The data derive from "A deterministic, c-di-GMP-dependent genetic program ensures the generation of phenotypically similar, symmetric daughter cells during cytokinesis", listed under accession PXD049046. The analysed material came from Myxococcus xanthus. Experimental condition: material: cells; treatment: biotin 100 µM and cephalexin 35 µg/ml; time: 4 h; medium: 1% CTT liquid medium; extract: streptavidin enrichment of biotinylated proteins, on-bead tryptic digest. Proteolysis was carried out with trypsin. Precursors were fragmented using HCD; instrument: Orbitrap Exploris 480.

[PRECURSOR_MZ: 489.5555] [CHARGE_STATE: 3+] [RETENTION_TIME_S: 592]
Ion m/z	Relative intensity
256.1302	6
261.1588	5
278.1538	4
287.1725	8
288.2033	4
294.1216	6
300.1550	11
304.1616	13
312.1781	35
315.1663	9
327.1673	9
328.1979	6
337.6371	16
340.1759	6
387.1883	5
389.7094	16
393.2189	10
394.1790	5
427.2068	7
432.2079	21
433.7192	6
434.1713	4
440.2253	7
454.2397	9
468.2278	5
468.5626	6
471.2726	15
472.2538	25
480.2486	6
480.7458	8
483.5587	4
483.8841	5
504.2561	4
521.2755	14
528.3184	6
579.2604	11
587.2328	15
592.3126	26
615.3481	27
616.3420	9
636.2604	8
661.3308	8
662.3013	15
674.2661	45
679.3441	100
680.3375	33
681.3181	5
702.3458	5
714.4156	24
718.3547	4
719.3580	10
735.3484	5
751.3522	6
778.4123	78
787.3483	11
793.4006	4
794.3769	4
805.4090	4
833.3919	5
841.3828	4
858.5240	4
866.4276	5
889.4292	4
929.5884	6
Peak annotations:
mz,ion
312.18,y(2)
427.21,y(3)
587.23,y(4)
294.12,y(4) 2+
674.27,y(5)
337.64,y(5) 2+
787.35,y(6)
394.18,y(6) 2+
579.26,b(5)
793.40,b(7)
662.30,b(6)-H2O
432.21,b(8)-NH3 2+
483.56,precursor-H2O 3+
483.88,precursor-NH3 3+
Peptide: KMM[Oxidation]TATLSC[Carbamidomethyl]DHR
P(correct): 0.70
Not ruled out: KM[Oxidation]MTATLSC[Carbamidomethyl]DHR (prob. 0.30)
Positional isomers that this scan does not fully resolve.
Apparently also in the isolation window: AEVSAQM[Oxidation]VK, charge 2, m/z 489.75; its peaks: b(3) 300.16, b(4) 387.19, y(3) 393.22, y(4) 521.28, y(5) 592.31, y(6) 679.34, y(7) 778.41